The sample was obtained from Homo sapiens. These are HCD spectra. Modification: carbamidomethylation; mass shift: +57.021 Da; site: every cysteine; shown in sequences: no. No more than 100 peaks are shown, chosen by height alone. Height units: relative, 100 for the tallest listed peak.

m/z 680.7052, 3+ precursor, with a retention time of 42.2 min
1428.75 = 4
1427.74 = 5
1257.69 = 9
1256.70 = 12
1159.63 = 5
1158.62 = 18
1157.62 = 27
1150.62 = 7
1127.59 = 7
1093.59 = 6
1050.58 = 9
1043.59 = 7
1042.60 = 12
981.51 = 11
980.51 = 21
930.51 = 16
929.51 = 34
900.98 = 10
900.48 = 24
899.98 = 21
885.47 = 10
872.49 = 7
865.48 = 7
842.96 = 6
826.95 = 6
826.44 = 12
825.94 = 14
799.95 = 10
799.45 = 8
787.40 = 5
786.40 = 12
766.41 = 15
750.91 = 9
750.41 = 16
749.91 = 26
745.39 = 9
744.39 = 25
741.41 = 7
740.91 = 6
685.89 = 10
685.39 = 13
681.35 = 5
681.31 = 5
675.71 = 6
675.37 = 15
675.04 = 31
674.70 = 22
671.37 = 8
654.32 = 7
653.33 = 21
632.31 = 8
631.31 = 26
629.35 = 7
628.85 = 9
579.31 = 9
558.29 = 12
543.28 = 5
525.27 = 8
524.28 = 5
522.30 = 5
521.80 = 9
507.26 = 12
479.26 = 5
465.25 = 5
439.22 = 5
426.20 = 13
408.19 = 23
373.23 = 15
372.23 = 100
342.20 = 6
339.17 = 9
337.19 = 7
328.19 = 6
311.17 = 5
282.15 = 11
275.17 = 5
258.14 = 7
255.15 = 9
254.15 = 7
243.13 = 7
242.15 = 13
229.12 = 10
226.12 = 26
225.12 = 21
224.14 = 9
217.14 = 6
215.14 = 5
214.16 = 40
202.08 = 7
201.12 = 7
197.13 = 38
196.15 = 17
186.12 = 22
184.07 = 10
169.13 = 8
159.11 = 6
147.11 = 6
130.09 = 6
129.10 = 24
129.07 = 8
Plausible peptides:
- QLGGSVELVDIGKQKLPDGS	high, 99%
PTMs: none; Monoisotopic mass: 2039.0899 Da; Error: +1.9 ppm; Intensity explained: 60%; Protein match: Cytosolic non-specific dipeptidase (CNDP2, Q96KP4); Residues: 54-73; Organism: Homo sapiens; Precursor neutral mass: 2039.094 Da
What each peak is: 184.07: int. GGS-H2O, 186.12: int. GK, 201.12: int. VE-CO, 202.08: int. GGS, 214.16: a2, 215.14: int. EL-CO, 224.14: b2-H2O, 225.12: b2-NH3, 229.12: int. VE, 242.15: b2, 243.13: int. EL, 282.15: b3-NH3, 328.19: int. LVD, 339.17: b4-NH3, 342.20: int. VEL, 426.20: b5-NH3, 465.25: y9 2+, 521.80: y10 2+, 522.30: y10 2+ iso1, 524.28: b6-H2O, 525.27: b6-NH3, 579.31: y11 2+, 628.85: y12 2+, 629.35: y12 2+ iso1, 653.33: b7-H2O, 654.32: b7-NH3, 674.70: prec-H2O 3+, 675.04: prec-NH3 3+, 675.37: prec-NH3 3+ iso1, 675.71: prec-NH3 3+ iso2, 685.39: y13 2+, 685.89: y13 2+ iso1, 740.91: y14-H2O 2+, 741.41: y14-H2O 2+ iso1, 744.39: y7, 745.39: y7 iso1, 749.91: y14 2+, 750.41: y14 2+ iso1, 750.91: y14 2+ iso2, 766.41: b8-H2O, 799.45: y15 2+, 799.95: y15 2+ iso1, 842.96: y16 2+, 865.48: b9-H2O, 872.49: y8, 899.98: y18 2+, 900.48: y18 2+ iso1, 900.98: y18 2+ iso2, 929.51: y9, 930.51: y9 iso1, 980.51: b10-H2O, 981.51: b10-H2O iso1, 1042.60: y10, 1043.59: y10 iso1, 1093.59: b11-H2O, 1150.62: b12-H2O, 1157.62: y11, 1158.62: y11 iso1, 1159.63: y11 iso2, 1256.70: y12